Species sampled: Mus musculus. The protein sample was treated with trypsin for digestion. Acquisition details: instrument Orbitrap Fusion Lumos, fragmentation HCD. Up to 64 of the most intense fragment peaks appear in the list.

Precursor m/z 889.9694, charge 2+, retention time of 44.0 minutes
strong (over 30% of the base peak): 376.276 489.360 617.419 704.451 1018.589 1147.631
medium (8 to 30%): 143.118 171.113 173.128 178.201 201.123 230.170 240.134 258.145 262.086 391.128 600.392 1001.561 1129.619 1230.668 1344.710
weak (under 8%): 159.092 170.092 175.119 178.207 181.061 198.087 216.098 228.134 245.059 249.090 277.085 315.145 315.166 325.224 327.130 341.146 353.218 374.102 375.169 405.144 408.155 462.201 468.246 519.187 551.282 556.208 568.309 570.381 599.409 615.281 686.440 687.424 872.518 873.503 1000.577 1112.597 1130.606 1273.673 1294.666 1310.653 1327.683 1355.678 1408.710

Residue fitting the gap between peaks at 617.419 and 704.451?
That is a gap of 87.032, so it matches serine (S) (residue mass 87.032).

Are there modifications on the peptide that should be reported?
The answer is yes: oxidation on M6 and a TMT 6/10/11-plex tag on K13.

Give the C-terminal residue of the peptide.
Residue: lysine (K).

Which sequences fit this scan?
GISLNM[+15.9949]EQWSQLK[+229.1629]
Confidence: 99%

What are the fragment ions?
a2 143.118
imm(W) 159.092
b2 171.113
internal IS-CO 173.128
internal SQ-H2O 198.087
internal IS 201.123
internal SQ 216.098
internal LN 228.134
whole tag 230.170
b3-H2O 240.134
internal M[+15.9949]E-CO 249.090
b3 258.145
internal NM[+15.9949] 262.086
internal M[+15.9949]E 277.085
internal QW 315.145
internal SLN 315.166
b4-H2O 353.218
internal LNM[+15.9949] 375.169
y1 376.276
internal NM[+15.9949]E 391.128
internal M[+15.9949]EQ 405.144
internal SLNM[+15.9949] 462.201
b5-NH3 468.246
y2 489.360
internal NM[+15.9949]EQ 519.187
b6-CH4SO 568.309
y3-H2O 599.409
y3-NH3 600.392
b6-NH3 615.281
y3 617.419
y4-H2O 686.440
y4-NH3 687.424
y4 704.451
y5-H2O 872.518
y5-NH3 873.503
y6-H2O 1000.577
y6-NH3 1001.561
y6 1018.589
y7-H2O 1129.619
y7-NH3 1130.606
y7 1147.631
y8-CH4SO 1230.668
y8 1294.666
y9-CH4SO 1344.710
y9 1408.710